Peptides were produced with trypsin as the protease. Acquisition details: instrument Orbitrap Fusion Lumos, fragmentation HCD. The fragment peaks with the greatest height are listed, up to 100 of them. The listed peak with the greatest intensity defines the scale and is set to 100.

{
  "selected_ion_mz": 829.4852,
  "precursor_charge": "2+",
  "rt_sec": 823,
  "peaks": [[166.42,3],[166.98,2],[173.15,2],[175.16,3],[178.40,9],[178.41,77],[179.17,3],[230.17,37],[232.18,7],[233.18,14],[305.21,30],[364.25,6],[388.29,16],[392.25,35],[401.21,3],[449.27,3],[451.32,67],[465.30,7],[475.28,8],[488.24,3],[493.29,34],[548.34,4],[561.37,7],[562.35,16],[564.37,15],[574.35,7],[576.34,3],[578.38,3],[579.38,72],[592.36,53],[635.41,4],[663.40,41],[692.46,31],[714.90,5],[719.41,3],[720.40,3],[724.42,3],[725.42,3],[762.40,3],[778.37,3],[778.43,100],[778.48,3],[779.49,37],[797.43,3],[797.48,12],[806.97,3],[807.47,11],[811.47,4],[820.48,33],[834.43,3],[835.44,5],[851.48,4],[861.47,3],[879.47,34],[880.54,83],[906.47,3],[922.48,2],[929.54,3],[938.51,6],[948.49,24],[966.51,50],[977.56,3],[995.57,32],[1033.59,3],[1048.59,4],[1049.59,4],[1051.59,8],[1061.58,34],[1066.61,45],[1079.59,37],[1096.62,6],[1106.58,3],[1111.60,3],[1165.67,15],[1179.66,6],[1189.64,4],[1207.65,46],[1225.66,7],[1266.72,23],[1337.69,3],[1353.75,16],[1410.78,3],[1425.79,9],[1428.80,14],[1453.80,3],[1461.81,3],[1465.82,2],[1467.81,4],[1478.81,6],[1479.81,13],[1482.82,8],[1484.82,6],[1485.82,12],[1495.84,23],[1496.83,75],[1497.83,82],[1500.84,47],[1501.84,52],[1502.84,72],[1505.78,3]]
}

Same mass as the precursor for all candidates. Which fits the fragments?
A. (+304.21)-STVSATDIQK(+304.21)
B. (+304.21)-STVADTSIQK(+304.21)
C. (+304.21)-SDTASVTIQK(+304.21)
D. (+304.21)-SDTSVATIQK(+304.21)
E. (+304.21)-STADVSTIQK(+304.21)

Answer B: (+304.21)-STVADTSIQK(+304.21).

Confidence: near certain, 99%
Assigned peaks: 451.32 [y1 +K(+304.21)]; 579.38 [y2 +Q]; 692.46 [y3 +I]; 779.49 [y4 +S]; 880.54 [y5 +T]; 995.57 [y6 +D]; 1066.61 [y7 +A]; 1165.67 [y8 +V]; 1266.72 [y9 +T]; 392.25 [b1 +(+304.21)-S]; 493.29 [b2 +T]; 592.36 [b3 +V]; 663.40 [b4 +A]; 778.43 [b5 +D]; 879.47 [b6 +T]; 966.51 [b7 +S]; 1079.59 [b8 +I]; 1207.65 [b9 +Q]; 561.37 [y2-H2O]; 562.35 [y2-NH3]; 977.56 [y6-H2O]; 1048.59 [y7-H2O]; 1049.59 [y7-NH3]; 475.28 [b2-H2O]; 574.35 [b3-H2O]; 861.47 [b6-H2O]; 948.49 [b7-H2O]; 1061.58 [b8-H2O]; 1189.64 [b9-H2O]; 364.25 [a1]; 465.30 [a2]; 564.37 [a3]; 635.41 [a4]; 851.48 [a6]; 938.51 [a7]; 1051.59 [a8]; 1179.66 [a9]; 820.48 [precursor-H2O 2+]; 305.21 [whole tag]